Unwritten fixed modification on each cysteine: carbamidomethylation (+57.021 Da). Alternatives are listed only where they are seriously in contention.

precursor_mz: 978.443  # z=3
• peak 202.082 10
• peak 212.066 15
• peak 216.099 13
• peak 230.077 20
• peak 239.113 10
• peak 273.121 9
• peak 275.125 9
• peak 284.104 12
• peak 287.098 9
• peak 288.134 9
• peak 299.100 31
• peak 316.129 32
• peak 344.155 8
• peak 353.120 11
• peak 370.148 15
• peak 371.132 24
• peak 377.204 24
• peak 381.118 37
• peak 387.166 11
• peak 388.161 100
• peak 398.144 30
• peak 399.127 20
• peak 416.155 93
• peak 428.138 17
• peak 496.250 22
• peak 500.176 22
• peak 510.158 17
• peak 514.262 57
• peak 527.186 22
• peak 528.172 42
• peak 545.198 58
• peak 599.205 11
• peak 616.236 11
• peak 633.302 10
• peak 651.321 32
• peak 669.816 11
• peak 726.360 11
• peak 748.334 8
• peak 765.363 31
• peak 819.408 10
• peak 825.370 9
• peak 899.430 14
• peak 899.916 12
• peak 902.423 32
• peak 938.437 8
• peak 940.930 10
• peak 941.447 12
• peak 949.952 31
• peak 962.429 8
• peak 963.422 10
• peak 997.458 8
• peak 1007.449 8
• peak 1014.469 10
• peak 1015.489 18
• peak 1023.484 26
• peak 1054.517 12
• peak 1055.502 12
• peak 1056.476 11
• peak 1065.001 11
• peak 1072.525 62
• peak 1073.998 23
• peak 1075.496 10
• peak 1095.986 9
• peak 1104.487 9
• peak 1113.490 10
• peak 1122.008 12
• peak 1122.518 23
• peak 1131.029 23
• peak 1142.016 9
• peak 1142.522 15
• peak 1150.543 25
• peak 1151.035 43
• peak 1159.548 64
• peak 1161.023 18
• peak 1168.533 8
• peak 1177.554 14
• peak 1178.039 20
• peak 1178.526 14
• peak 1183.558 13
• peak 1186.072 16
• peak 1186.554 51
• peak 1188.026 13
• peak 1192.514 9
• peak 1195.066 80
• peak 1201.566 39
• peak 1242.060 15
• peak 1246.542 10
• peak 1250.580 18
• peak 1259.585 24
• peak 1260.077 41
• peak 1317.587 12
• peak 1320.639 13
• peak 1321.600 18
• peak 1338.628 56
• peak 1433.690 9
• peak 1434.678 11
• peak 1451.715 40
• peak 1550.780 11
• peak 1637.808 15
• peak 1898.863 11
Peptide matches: {"S(fo)NWEAGNTFTCSVLHEGLHNHHTEK": "moderate, 70%", "(fo)-SNWEAGNTFTCSVLHEGLHNHHTEK": "very weak, 15%"}
Measured neutral mass: 2932.307 Da
Fragment annotation, taking the likeliest candidate: a3 388.161, b3 416.155, y21++ 1195.066, y20++ 1159.548, y9 1072.525, b4 545.198, y4 514.262, y11 1338.628, y21-NH3++ 1186.554, y20-NH3++ 1151.035, b4-NH3 528.172, y22++ M+1 1260.077, y12 1451.715, y10 1201.566, internal-WE 316.129, y5 651.321, y7 902.423, y16++ 949.952, y6 765.363, b3-H2O 398.144, y17++ 1023.484, y20-H2O++ 1150.543, y22++ 1259.585, y3 377.204, y19-NH3++ 1122.518, y19++ 1131.029, y18++ 1073.998, b4-H2O 527.186, y4-H2O 496.250, b2 230.077, b3-NH3 399.127, y11-NH3 1321.600, y22-H2O++ 1250.580, b2-H2O 212.066, y14 1637.808, y15++ 899.430, y10-H2O 1183.558, internal-NT 216.099, y19-H2O++ 1122.008, y9-NH3 1055.502, y9-H2O 1054.517, y16-NH3++ 941.447, y13 1550.780, y12++ 726.360, b5 616.236, b5-NH3 599.205, y18-H2O++ 1065.001, y11++ 669.816, internal-WEA 387.166, y12-NH3 1434.678, y5-H2O 633.302, a2 202.082, internal-HT 239.113, y14++ 819.408, y17-H2O++ 1014.469, internal-HH 275.125, internal-WE-CO 288.134, y12-H2O 1433.690, internal-GNT 273.121, b18-H2O++ 1007.449, internal-AGNT 344.155, y6-NH3 748.334

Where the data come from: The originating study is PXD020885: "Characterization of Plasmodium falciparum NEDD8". The origin of the sample is Saccharomyces cerevisiae. Sample conditions: strain: BY4741; material: anti-HA immunoprecipitate of cell lysate; genotype: rub1 deletion expressing HA-tagged P. falciparum NEDD8; treatment: anti-HA immunoprecipitation; medium: YPD; extract: in-gel tryptic digest. Proteins were proteolysed with trypsin. Acquisition: HCD on Q Exactive HF.